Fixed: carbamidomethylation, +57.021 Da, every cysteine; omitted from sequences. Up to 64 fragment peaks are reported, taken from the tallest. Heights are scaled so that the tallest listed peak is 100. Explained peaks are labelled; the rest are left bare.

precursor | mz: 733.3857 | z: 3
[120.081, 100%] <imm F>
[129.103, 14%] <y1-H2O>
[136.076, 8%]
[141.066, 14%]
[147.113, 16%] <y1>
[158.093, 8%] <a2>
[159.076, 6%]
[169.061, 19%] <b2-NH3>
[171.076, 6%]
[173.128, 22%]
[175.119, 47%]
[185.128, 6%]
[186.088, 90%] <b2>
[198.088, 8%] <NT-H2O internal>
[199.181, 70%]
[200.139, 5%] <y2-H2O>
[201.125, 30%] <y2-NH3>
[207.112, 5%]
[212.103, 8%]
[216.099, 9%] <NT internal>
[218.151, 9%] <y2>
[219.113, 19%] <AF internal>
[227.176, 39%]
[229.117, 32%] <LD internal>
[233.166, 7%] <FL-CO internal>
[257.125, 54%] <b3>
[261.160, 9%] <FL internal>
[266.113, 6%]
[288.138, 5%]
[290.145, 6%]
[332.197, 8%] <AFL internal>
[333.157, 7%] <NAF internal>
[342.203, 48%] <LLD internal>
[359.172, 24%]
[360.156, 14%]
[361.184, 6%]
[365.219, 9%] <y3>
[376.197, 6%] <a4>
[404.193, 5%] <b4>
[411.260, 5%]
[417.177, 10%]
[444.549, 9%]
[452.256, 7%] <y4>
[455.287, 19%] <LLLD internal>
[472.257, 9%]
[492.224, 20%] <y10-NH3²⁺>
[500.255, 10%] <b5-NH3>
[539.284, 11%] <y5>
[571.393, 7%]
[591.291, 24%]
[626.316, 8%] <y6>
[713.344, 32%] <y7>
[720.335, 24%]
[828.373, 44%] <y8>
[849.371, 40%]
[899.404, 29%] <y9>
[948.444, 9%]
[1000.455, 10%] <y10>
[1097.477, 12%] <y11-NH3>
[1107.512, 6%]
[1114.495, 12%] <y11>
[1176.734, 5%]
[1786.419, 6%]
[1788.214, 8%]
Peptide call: ANAFLLLDLINTADSSSSFAK (high)
Chemical formula: C98H156N24O33
Precursor mass error: +3.9 ppm
Explained intensity: 62%
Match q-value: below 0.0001
Protein match: HAMP domain-containing protein (HMPREF9195_01860, A0AA87TEF3)
Residues: 85-105
Neutral mass: 2197.135 Da
Order taken from the database: A1-N2, L5-I10
Likely also present: IIEGPFDTFAGTVEEVMADR (3+), giving y1 175.119, b2 227.176, y2 290.145, y3 361.184, y5 591.291, y6 720.335, y8 948.444

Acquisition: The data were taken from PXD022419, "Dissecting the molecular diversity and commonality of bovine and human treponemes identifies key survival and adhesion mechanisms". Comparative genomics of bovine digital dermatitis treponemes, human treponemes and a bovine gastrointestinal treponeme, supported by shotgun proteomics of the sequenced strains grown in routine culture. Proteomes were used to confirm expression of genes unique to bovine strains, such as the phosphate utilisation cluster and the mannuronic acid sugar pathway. The sample: material: cell pellet. Digestion: trypsin. Data acquired on Q Exactive.